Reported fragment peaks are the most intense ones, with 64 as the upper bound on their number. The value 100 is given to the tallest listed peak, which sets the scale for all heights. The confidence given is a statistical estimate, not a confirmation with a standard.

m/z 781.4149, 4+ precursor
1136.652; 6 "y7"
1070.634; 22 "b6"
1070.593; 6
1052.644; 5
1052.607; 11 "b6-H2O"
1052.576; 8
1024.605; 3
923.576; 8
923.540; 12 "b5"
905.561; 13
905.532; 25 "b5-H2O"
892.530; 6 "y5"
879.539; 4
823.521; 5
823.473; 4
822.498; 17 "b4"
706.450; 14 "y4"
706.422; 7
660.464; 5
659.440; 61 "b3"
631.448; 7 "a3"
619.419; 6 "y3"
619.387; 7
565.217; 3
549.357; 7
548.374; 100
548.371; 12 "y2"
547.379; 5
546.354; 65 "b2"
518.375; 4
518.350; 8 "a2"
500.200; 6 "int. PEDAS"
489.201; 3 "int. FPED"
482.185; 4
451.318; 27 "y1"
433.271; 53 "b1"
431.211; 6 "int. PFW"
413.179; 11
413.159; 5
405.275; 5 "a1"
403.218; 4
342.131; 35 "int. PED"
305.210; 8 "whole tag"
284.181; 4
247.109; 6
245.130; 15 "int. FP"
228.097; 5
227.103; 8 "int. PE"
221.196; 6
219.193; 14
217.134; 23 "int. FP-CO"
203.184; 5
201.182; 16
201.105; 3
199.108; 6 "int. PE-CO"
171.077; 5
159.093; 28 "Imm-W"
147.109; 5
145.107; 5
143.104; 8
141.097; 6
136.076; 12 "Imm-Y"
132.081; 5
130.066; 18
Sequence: [iTRAQ8plex]-QLIYTFPEDASTSTGAPFWSAPK[iTRAQ8plex]
Probability correct: 0.99
PTMs: an iTRAQ 8-plex tag on the N-terminus and an iTRAQ 8-plex tag on K23 | Elemental formula: C131[13C]14H216N32[15N]2O42 | Monoisotopic mass: 3121.6222 Da | Matched intensity: 60% | Taxon: Arachis hypogaea | Precursor neutral mass: 3121.630 Da | Order not fixed by the main ion series: P7-A16, P17-F18

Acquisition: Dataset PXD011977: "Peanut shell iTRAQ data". Sample from Arachis hypogaea. Conditions of this sample: run type: fraction series; material: shell; extract: high-pH reversed-phase peptide fraction; itraq channels: mixed treatment conditions. Proteolysis was carried out with trypsin. Spectra from TripleTOF 5600.